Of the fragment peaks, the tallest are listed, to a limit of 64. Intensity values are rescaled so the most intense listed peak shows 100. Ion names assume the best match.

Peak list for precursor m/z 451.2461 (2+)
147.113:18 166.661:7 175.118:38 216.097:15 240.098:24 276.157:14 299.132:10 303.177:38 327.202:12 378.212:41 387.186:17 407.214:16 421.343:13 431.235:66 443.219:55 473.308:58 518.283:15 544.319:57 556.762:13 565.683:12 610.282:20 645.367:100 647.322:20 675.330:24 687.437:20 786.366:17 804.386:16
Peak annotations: 175.118 is y1 +R; 303.177 is y2 +Q; 431.235 is y3 +Q; 544.319 is y4 +L; 645.367 is y5 +T; 378.212 is y6-H2O++; 407.214 is y7-NH3++; 240.098 is b3-NH3
Proposed sequence: AGQTLQQR (99%)
Molecular formula: C36H64N14O13; Theoretical neutral mass: 900.4777 Da; Error: -0.1 ppm; Cleavages seen: 5 of 7; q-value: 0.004; Measured neutral mass: 900.478 Da; Order not fixed by the main ion series: A1-Q3

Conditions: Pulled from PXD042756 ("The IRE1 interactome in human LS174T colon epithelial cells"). Species: Homo sapiens. Affinity purification mass spectrometry in LS174T colon epithelial cells compared interaction partners of FLAG-tagged IRE1beta and IRE1alpha against empty-vector control cells. Transgene expression was induced with doxycycline, with three pulldown repeats per condition. Cleaved with trypsin. Mass spectrometer: Q Exactive. Processing: isotope clusters collapsed and converted to charge 1; other peaks left as measured.